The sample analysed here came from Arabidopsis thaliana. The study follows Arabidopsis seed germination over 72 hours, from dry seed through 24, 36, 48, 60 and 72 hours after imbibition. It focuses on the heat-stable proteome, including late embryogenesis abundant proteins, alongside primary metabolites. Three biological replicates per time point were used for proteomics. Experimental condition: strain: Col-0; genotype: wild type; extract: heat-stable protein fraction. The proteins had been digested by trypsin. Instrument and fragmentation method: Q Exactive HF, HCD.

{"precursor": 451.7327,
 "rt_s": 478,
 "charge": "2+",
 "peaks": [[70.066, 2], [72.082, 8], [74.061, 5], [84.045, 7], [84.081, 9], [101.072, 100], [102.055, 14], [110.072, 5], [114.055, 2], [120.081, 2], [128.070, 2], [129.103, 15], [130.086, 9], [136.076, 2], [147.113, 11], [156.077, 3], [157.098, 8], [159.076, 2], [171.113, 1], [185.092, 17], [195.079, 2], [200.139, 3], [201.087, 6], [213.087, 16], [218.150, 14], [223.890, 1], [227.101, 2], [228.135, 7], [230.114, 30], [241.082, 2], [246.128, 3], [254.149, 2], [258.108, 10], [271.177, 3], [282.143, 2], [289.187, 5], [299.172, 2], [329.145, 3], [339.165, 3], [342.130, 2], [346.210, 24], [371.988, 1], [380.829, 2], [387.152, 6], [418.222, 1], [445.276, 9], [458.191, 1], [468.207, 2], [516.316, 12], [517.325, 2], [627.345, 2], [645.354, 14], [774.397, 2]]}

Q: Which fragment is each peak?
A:
147.113 y1
218.150 y2
289.187 y3
346.210 y4
445.276 y5
516.316 y6
645.354 y7
774.397 y8
258.108 b2
387.152 b3
458.191 b4
129.103 y1-H2O
130.086 y1-NH3
200.139 y2-H2O
271.177 y3-H2O
627.345 y7-H2O
101.072 a1
230.114 a2
157.098 internal VG
171.113 internal AV
201.087 internal EA
228.135 internal AVG
299.172 internal AVGA
72.082 immonium V
84.045 immonium E-H2O
84.081 immonium K-NH3
102.055 immonium E

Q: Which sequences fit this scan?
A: {"(cam)-AEEAVGAAK": 0.85, "none of these": 0.15}

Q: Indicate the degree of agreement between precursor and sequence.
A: The calculated value is m/z 451.7325, and the resulting error is +0.4 ppm.